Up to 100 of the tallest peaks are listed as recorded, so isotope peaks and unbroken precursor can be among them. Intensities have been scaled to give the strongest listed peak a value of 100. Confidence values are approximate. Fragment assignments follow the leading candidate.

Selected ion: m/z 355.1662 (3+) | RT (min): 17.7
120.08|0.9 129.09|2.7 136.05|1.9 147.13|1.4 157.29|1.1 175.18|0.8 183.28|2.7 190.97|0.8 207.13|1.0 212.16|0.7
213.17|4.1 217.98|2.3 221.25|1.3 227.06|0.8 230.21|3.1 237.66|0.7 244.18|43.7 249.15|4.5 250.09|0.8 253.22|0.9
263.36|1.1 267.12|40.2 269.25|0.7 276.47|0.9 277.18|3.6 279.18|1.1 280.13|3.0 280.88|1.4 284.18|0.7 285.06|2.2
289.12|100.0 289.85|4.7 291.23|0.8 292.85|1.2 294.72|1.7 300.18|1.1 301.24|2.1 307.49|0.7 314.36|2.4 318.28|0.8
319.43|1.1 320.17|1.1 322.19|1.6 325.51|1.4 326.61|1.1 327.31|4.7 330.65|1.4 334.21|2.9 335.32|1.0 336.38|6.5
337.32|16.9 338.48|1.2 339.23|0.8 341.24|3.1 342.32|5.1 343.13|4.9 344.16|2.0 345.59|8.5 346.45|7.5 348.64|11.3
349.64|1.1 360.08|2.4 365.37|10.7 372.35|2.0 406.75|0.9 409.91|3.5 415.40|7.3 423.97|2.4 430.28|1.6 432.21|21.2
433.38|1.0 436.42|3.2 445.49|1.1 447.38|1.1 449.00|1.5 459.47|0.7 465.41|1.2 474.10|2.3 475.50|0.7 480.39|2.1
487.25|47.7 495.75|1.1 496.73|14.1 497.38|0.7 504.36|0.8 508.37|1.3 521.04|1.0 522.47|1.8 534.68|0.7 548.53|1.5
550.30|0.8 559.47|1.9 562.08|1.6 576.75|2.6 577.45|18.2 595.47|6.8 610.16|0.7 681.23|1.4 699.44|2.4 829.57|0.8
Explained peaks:
mz,ion
183.28,y3(2+)
244.18,b4(2+)
289.12,y5(2+)
365.37,y3
372.35,b3
423.97,b7(2+)
480.39,y4
487.25,b4
496.73,y8(2+)
577.45,y5
699.44,b6
Suggested sequence: AYHDPDFAK
Reliability: very high, 99%
Molecular formula: C49H66N12O15 | Monoisotopic mass: 1062.4771 Da | Precursor mass error: -0.3 ppm | Intensity explained: 49% | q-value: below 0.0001 | Observed mass: 1062.477 Da | Order taken from the database: Y2-H3, A8-K9

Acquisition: The sample was obtained from Verticillium longisporum. The sample: strain: Vl43; material: culture supernatant (exoproteome); medium: simulated xylem medium; time: 4 days in test medium after 4 days pre-culture. For digestion, trypsin was used. Precursors were fragmented using CID; instrument: LTQ Orbitrap Velos. The fragment scans are low resolution (about ±0.5 m/z).